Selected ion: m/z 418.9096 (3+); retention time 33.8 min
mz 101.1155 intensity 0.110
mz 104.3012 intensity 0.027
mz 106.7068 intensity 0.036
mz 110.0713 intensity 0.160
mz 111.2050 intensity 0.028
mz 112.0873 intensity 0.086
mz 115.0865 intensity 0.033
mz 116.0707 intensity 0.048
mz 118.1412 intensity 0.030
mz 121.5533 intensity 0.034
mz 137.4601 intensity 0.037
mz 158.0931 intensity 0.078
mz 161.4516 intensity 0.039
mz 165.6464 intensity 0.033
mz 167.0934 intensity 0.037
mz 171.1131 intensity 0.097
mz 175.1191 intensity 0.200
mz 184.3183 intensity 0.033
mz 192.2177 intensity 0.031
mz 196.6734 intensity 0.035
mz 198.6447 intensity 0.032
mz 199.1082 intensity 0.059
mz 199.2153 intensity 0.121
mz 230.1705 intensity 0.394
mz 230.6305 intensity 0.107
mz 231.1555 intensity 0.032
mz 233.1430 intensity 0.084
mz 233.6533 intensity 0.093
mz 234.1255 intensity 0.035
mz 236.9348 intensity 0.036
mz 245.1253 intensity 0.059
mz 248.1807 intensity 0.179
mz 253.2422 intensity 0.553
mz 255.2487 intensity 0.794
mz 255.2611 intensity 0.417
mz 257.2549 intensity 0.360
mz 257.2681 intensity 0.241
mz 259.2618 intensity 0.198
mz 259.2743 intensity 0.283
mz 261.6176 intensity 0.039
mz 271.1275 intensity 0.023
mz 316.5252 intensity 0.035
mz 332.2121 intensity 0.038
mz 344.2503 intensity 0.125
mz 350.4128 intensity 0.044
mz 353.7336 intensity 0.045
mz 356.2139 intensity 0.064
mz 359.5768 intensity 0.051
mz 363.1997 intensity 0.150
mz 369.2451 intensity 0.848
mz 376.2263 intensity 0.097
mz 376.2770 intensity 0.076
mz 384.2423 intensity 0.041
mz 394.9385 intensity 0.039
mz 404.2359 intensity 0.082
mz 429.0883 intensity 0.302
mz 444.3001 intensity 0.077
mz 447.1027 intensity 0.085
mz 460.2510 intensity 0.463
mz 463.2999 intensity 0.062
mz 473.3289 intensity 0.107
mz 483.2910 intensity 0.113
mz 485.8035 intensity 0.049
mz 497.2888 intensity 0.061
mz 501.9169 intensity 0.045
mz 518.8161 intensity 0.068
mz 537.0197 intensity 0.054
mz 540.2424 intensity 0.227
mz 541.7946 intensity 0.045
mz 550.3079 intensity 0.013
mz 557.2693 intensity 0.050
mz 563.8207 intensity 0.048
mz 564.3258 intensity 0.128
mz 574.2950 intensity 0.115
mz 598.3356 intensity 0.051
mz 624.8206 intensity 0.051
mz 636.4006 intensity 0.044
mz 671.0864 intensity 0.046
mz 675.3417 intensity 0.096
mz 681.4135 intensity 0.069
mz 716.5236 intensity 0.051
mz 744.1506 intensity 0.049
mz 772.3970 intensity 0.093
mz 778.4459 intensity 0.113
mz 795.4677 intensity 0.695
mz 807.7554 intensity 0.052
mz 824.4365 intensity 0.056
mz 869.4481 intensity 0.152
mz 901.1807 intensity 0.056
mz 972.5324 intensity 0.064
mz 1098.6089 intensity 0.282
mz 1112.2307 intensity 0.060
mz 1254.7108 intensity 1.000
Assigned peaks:
  175.1191 y1 +R
  363.1997 y3 +TS
  460.2510 y4 +P
  230.6305 y4 2+
  574.2950 y5 +N
  675.3417 y6 +T
  772.3970 y7 +P
  869.4481 y8 +P
  795.4677 b5
  497.2888 b7 2+ +PT
  158.0931 y1-NH3
  245.1253 y2-NH3
  557.2693 y5-NH3
  233.6533 b2-NH3 2+
  332.2121 b4-H2O 2+
  778.4459 b5-NH3
  1254.7108 p
  112.0873 imm. R-NH3
  230.1705 whole tag
Putative IDs: {"(tmt)-RPPTNPTSR": "near certain"}
Error: +2.1 ppm
Share of listed intensity explained: 33%
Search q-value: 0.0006

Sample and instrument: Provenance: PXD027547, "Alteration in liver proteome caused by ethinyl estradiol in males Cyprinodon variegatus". The sample comes from Cyprinodon variegatus. Experimental condition: run type: fraction series; material: liver; sex: male; TMT mix: 5 ethinyl estradiol 100 ng/L pools and 5 solvent control (DMSO) pools; time: 7 days exposure. Proteins were proteolysed with trypsin. Spectra were acquired on LTQ Orbitrap Elite.